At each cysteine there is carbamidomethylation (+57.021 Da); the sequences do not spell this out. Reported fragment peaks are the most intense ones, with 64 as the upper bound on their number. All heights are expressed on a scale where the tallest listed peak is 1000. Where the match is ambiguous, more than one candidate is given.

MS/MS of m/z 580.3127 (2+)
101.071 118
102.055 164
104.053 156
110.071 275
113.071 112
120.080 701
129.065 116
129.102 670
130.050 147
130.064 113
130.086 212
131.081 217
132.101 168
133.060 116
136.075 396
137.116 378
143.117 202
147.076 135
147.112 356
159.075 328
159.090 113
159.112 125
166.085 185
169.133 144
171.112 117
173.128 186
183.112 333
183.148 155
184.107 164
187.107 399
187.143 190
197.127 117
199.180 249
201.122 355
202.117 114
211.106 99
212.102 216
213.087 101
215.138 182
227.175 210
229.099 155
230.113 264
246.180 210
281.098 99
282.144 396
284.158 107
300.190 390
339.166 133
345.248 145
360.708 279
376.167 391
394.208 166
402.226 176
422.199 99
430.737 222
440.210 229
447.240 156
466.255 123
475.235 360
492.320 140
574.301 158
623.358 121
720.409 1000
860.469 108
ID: [Gln->pyro-Glu]-QVAGTPMFVVK
Estimated probability: 99%
Theoretical neutral mass: 1158.6107 Da; Precursor error: +0.1 ppm; Bond coverage: 9 of 10; Protein: Elongation factor 2 (EEF2, P13639)
Explained peaks: y1 147.112; y2 246.180; y3 345.248; y4 492.320; y5 623.358; y6 720.409; y6++ 360.708; b2 211.106; b3 282.144; b4 339.166; b5 440.210; y1-H2O 129.102; y1-NH3 130.086; y7-H2O++ 402.226; y8-H2O 860.469; y8-H2O++ 430.737; y9-H2O++ 466.255; b5-H2O 422.199; a2 183.112; AGT-H2O internal 212.102; AGT internal 230.113; PMF internal 376.167; PMFV internal 475.235; PMFVV internal 574.301; immonium Q 101.071; immonium M 104.053; immonium F 120.080

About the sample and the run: Organism(s): Homo sapiens. Experimental condition: material: cell lysate; method: SILAC, Q Exactive; silac pair: MCF-10A vs MCF-7. The peptide ions were fragmented by HCD.